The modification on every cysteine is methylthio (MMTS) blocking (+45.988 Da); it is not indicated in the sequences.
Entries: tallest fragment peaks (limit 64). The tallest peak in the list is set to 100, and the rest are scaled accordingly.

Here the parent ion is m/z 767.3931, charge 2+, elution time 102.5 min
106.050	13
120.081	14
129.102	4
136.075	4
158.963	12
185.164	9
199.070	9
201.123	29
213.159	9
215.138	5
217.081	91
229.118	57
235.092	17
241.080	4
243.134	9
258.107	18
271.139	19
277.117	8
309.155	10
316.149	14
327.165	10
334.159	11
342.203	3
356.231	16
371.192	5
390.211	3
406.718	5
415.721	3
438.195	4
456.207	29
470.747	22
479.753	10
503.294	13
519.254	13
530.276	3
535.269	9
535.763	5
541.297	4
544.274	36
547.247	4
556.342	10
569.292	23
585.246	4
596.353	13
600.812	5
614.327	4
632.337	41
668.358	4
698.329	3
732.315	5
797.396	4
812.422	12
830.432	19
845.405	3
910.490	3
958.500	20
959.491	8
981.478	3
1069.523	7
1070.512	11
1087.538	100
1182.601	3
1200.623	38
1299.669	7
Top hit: LK[GG]FEPTQEIVES (0.45)
Precursor neutral mass: 1532.772 Da
Ion assignments:
ion	m/z
b8+	1087.538
y2-H2O+	217.081
int VE	229.118
b4+	632.337
b9+	1200.623
b8++	544.274
int EPTQ	456.207
int VE-CO	201.123
int PTQEI	569.292
b7-H2O++	470.747
b7+	958.500
b6+	830.432
int QE	258.107
y2+	235.092
b2+	356.231
y3-H2O+	316.149
immonium F	120.081
b3+	503.294
int K[GG]FE	519.254
y1+	106.050
b6-H2O+	812.422
y3+	334.159
b8-NH3+	1070.512
int PTQ-H2O	309.155
int PTQ	327.165
b7++	479.753
int EI	243.134
int IV-CO	185.164
b8-H2O++	535.269
int IV	213.159
int FE	277.117
b8-H2O+	1069.523
b10+	1299.669
b9++	600.812
int QEI	371.192
b8-NH3++	535.763
int EI-CO	215.138
b6-H2O++	406.718
int PTQEIV	668.358
b4-H2O+	614.327
int K[GG]F	390.211
b9-H2O+	1182.601
int EIV	342.203
b6++	415.721

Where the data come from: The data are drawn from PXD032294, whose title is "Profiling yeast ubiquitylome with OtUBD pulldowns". The biological source of the sample is Saccharomyces cerevisiae. Experimental condition: material: whole cell lysate, affinity pulldown eluate; medium: YPD; time: mid-exponential phase. Protease: trypsin. Mass spectrometer used: Q Exactive.